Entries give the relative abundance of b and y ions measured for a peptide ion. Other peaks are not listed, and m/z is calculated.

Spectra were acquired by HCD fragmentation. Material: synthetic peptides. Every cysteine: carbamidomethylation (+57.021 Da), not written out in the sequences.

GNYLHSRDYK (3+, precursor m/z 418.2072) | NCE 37
147.113,56 = y1
172.072,42 = b2
293.143,4 = b5^2+
310.176,87 = y2
334.672,5 = y5^2+
335.135,6 = b3
403.201,100 = y6^2+
425.203,4 = y3
448.219,1 = b4
459.743,14 = y7^2+
581.304,9 = y4
668.336,87 = y5
672.310,1 = b6
805.395,47 = y6
918.479,4 = y7

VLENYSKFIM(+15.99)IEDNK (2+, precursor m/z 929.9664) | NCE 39
147.113,38 = y1
213.160,96 = b2
261.156,100 = y2
342.202,23 = b3
376.183,40 = y3
456.245,12 = b4
505.225,34 = y4
618.309,18 = y5
619.309,17 = b5
702.347,9 = y11^2+
765.345,13 = y6
878.429,6 = y7
981.504,12 = b8
1025.497,5 = y8
1094.588,7 = b9
1517.730,4 = y12

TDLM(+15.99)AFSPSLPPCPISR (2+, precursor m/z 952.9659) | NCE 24
217.082,3 = b2
330.166,4 = b3
472.288,8 = y4
477.201,10 = b4
548.238,10 = b5
695.307,8 = b6
729.371,5 = y6
782.339,15 = b7
826.424,100 = y7
879.392,3 = b8
939.508,7 = y8
1079.508,20 = b10
1123.593,65 = y10
1176.561,3 = b11
1210.625,42 = y11
1357.693,16 = y12
1428.730,9 = y13

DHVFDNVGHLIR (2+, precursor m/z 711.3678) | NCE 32
175.119,9 = y1
253.093,100 = b2
288.203,3 = y2
352.162,43 = b3
401.287,3 = y3
499.230,3 = b4
511.228,1 = b9^2+
535.791,1 = y9^2+
538.346,3 = y4
585.325,2 = y10^2+
595.367,14 = y5
614.257,4 = b5
653.854,7 = y11^2+
728.300,3 = b6
808.479,20 = y7
827.368,2 = b7
884.390,1 = b8
923.506,20 = y8
1021.449,2 = b9
1070.574,71 = y9
1134.533,1 = b10
1169.643,37 = y10
1247.617,1 = b11

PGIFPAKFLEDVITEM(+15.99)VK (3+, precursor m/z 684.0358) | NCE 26
147.113,6 = y1
155.081,27 = b2
268.166,50 = b3
368.699,5 = y6^2+
393.217,5 = y3
415.234,46 = b4
522.259,14 = y4
583.324,5 = b6
608.324,49 = b11^2+
623.307,54 = y5
657.858,37 = b12^2+
711.419,5 = b7
714.400,13 = b13^2+
736.391,66 = y6
764.924,5 = b14^2+
818.437,100 = y14^2+
835.459,20 = y7
891.971,60 = y15^2+
948.513,18 = y16^2+
950.486,25 = y8
977.024,33 = y17^2+
1079.529,16 = y9
1192.613,4 = y10
1215.641,5 = b11

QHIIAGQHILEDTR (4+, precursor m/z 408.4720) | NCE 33
175.119,11 = y1
266.125,21 = b2
276.167,100 = y2
317.164,1 = y5^2+
379.209,40 = b3
391.194,12 = y3
418.226,1 = y11^3+
442.235,12 = y7^2+
443.238,4 = b8^2+
492.293,5 = b4
506.265,1 = y8^2+
520.236,10 = y4
534.775,5 = y9^2+
563.330,1 = b5
570.294,8 = y10^2+
620.352,7 = b6
626.836,1 = y11^2+
633.320,30 = y5
678.357,1 = b12^2+
683.378,1 = y12^2+
746.404,18 = y6
748.410,3 = b7
883.463,7 = y7
885.469,1 = b8
1068.543,1 = y9
1139.580,1 = y10

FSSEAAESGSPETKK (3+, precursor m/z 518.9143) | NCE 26
147.113,3 = y1
235.108,23 = b2
275.208,1 = y2
301.679,8 = y5^2+
345.195,2 = y6^2+
373.706,1 = y7^2+
376.255,3 = y3
417.222,6 = y8^2+
451.182,2 = b4
481.743,4 = y9^2+
517.262,9 = y10^2+
522.219,2 = b5
552.780,24 = y11^2+
593.257,3 = b6
602.351,16 = y5
617.302,11 = y12^2+
660.818,100 = y13^2+
689.383,3 = y6
704.334,85 = y14^2+
722.299,2 = b7
746.404,10 = y7
833.436,16 = y8
866.353,2 = b9
962.479,8 = y9
1033.516,4 = y10
1104.553,3 = y11

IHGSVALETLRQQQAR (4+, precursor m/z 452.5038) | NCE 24
175.119,1 = y1
246.156,1 = y2
251.150,3 = b2
283.158,1 = b6^2+
308.172,1 = b3
334.193,1 = y8^3+
339.700,1 = b7^2+
374.215,1 = y3
393.720,3 = y6^2+
395.204,2 = b4
404.222,1 = b8^2+
414.902,2 = y10^3+
450.262,9 = y7^2+
494.272,10 = b5
500.786,45 = y8^2+
502.273,1 = y4
565.307,100 = y9^2+
565.308,100 = y15^3+
565.309,100 = b6
621.849,20 = y10^2+
630.332,1 = y5
657.368,2 = y11^2+
678.393,8 = b7
807.436,2 = b8

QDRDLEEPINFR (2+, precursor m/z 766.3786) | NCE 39
175.119,66 = y1
244.093,8 = b2
322.187,20 = y2
379.177,3 = b6^2+
400.194,11 = b3
436.230,13 = y3
443.699,7 = b7^2+
492.225,5 = b8^2+
515.221,20 = b4
549.314,4 = y4
628.305,7 = b5
644.836,42 = y10^2+
646.367,100 = y5
702.349,2 = y11^2+
775.410,32 = y6
886.390,67 = b7
904.452,31 = y7
983.443,2 = b8
1017.536,33 = y8
1096.527,9 = b9
1132.563,25 = y9
1210.570,9 = b10
1357.638,2 = b11

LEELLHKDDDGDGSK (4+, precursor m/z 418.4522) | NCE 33
147.113,81 = y1
234.145,27 = y2
243.134,32 = b2
291.166,66 = y3
372.177,15 = b3
396.183,19 = y11^3+
463.215,41 = y5
468.699,17 = y9^2+
537.228,100 = y10^2+
578.242,19 = y6
593.770,40 = y11^2+
650.312,24 = y12^2+
693.269,18 = y7
808.296,20 = y8
936.391,26 = y9

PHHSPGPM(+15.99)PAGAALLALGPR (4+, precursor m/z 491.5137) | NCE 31
175.119,8 = y1
221.642,2 = y4^2+
235.119,4 = b2
272.172,7 = y2
313.703,3 = y6^2+
329.193,72 = y3
372.178,2 = b3
429.190,10 = b8^2+
442.277,65 = y4
459.210,5 = b4
513.235,8 = b10^2+
513.314,83 = y5
541.745,13 = b11^2+
577.264,43 = b12^2+
612.783,100 = b13^2+
613.284,62 = b6
626.398,30 = y6
669.325,73 = b14^2+
725.867,15 = b15^2+
739.482,3 = y7
761.385,7 = b16^2+
857.372,5 = b8
938.578,2 = y10
1224.558,3 = b13

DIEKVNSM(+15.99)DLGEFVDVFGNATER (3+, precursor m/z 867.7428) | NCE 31
175.119,12 = y1
229.118,17 = b2
304.162,6 = y2
358.161,8 = b3
397.693,3 = y7^2+
405.209,13 = y3
447.227,2 = y8^2+
476.246,8 = y4
486.256,6 = b4
524.734,10 = b9^2+
581.276,6 = b10^2+
585.324,17 = b5
590.289,15 = y5
609.787,9 = b11^2+
647.311,83 = y6
674.308,15 = b12^2+
699.367,15 = b6
747.843,5 = b13^2+
786.399,4 = b7
794.379,100 = y7
797.377,2 = b14^2+
854.890,2 = b15^2+
893.448,33 = y8
933.435,7 = b8
1008.474,80 = y9
1048.462,17 = b9
1107.543,26 = y10
1161.546,10 = b10
1218.567,6 = b11
1254.611,14 = y11
1347.610,21 = b12
1383.654,2 = y12
1440.675,8 = y13
1494.678,4 = b13
1708.773,2 = b15

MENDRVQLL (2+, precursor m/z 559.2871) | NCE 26
132.102,14 = y1
245.186,41 = y2
261.090,37 = b2
373.169,3 = b6^2+
373.245,5 = y3
375.133,3 = b3
437.198,64 = b7^2+
472.313,1 = y4
490.160,1 = b4
493.740,40 = b8^2+
628.414,4 = y5
646.261,9 = b5
743.441,9 = y6
745.330,23 = b6
857.484,70 = y7
873.388,100 = b7